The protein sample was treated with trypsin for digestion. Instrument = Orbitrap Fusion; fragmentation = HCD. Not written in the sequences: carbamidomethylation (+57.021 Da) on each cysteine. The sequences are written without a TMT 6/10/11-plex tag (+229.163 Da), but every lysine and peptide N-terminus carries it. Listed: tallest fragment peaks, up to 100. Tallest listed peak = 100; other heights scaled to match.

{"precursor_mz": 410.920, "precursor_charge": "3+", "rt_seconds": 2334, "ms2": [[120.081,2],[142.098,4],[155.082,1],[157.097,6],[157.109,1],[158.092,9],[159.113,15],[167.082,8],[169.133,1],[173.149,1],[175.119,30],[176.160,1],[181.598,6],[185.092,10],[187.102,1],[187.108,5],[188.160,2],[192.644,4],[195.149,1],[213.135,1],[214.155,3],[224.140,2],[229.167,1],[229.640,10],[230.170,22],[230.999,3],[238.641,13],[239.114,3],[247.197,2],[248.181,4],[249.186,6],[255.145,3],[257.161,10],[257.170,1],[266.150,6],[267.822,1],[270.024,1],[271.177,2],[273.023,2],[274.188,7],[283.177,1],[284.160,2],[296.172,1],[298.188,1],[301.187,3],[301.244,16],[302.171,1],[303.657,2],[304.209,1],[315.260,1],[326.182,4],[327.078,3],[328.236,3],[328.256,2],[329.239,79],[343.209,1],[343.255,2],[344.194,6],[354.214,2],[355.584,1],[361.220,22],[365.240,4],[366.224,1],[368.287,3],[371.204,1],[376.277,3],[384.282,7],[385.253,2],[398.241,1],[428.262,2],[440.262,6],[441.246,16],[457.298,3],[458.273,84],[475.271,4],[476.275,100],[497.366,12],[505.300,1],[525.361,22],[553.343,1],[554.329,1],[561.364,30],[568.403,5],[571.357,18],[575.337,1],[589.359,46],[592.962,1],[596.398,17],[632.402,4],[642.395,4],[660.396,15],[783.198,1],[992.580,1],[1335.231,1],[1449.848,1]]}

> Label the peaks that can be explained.
y1 175.119 | y2 274.188 | y3 361.220 | y4 458.273 | y4^2 229.640 | y5 571.357 | y6 642.395 | b1 329.239 | b2 476.275 | b3 589.359 | b4 660.396 | y1-18 157.109 | y1-17 158.092 | y2-17 257.161 | y3-18 343.209 | y3-17 344.194 | y4-18 440.262 | y4-17 441.246 | y5-18 553.343 | y5-17 554.329 | b3-64 525.361 | b4-64 596.398 | a1 301.244 | a3 561.364 | a4 632.402 | internal-PS-28 157.097 | internal-SV-28 159.113 | internal-PS-18 167.082 | internal-PS 185.092 | internal-SV 187.108 | internal-PSV-18 266.150 | internal-PSV 284.160 | cleaved tag 230.170

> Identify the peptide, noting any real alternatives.
VM[Oxidation]LALPSVR (firm, 99%)

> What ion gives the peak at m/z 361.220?
The signal at m/z 361.220 corresponds to y3, namely the last 3 residues (SVR), charge 1+.

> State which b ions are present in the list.
b1, b2, b3 and b4.

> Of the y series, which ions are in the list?
y1, y2, y3, y4, y5 and y6.